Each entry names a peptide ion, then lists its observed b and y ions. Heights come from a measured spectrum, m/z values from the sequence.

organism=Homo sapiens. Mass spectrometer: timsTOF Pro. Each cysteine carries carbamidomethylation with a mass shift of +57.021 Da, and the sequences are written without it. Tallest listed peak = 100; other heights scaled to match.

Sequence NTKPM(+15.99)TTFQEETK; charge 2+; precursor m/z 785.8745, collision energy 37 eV
216.098 69 b2
248.160 75 y2
344.193 100 b3
377.203 72 y3
506.246 65 y4
634.304 33 y5
781.373 66 y6
790.376 52 b7
882.420 34 y7
937.445 52 b8
983.468 62 y8
1065.503 10 b9
1227.556 47 y10

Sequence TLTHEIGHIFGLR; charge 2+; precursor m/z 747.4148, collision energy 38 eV
316.187 51 b3
345.224 12 y3
453.246 46 b4
492.293 77 y4
582.288 100 b5
605.377 24 y5
695.372 70 b6
742.436 53 y6
752.394 22 b7
799.457 49 y7
889.453 48 b8
912.541 34 y8
1002.537 23 b9
1041.584 34 y9
1149.605 26 b10
1178.643 25 y10

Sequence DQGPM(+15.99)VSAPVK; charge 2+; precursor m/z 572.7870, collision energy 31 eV
244.093 56 b2
246.181 40 y2
301.114 71 b3
343.234 79 y3
414.271 57 y4
501.303 55 y5
545.202 20 b5
600.372 33 y6
644.271 30 b6
747.407 24 y7
844.460 37 y8
901.481 100 y9
998.461 45 b10

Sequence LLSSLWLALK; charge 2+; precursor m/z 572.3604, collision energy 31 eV
227.175 18 b2
314.207 49 b3
331.234 100 y3
401.239 77 b4
444.318 42 y4
514.324 20 b5
630.397 43 y5
743.481 31 y6
830.513 37 y7
884.524 32 b8
917.545 77 y8
1030.630 66 y9

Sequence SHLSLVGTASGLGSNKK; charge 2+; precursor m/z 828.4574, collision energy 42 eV
225.098 51 b2
275.208 32 y2
338.182 90 b3
425.214 36 b4
533.304 38 y5
538.298 82 b5
637.367 100 b6
694.388 29 b7
703.410 60 y7
790.442 16 y8
795.436 34 b8
861.479 32 y9
866.473 31 b9
953.505 53 b10
962.527 42 y10
1010.527 20 b11
1019.548 35 y11
1118.616 23 y12
1123.611 28 b12
1231.700 26 y13
1318.733 32 y14
1431.817 35 y15

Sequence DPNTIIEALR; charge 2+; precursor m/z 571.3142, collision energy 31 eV
288.203 31 y2
327.130 48 b3
359.240 36 y3
428.178 29 b4
488.283 40 y4
541.262 13 b5
601.367 100 y5
654.346 44 b6
714.451 44 y6
815.499 23 y7
854.425 23 b8
929.541 31 y8

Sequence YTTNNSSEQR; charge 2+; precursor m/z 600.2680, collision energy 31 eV
265.118 52 b2
303.178 58 y2
366.166 26 b3
432.220 70 y3
519.252 32 y4
594.252 9 b5
606.284 68 y5
720.327 91 y6
834.370 65 y7
935.418 100 y8
1036.465 54 y9

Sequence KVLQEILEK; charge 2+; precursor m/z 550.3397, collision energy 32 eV
276.155 40 y2
389.239 50 y3
502.324 42 y4
598.356 31 b5
631.366 62 y5
711.440 100 b6
759.425 52 y6
824.524 25 b7
872.509 83 y7
971.577 28 y8

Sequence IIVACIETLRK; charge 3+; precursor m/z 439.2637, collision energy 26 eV
227.175 38 b2
259.176 46 y4^2
303.214 29 y2
326.244 22 b3
397.281 30 b4
416.298 43 y3
460.255 60 y7^2
495.774 46 y8^2
517.346 62 y4
545.308 58 y9^2
557.312 24 b5
601.850 31 y10^2
646.388 100 y5
759.472 93 y6
919.503 28 y7
990.540 40 y8
1089.609 35 y9

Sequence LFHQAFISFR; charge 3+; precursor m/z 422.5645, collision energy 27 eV
299.161 17 b5^2
322.187 15 y2
398.219 44 b3
409.219 100 y3
522.303 58 y4
526.277 59 b4
597.314 83 b5
669.372 37 y5
740.409 43 y6
744.383 13 b6
868.468 44 y7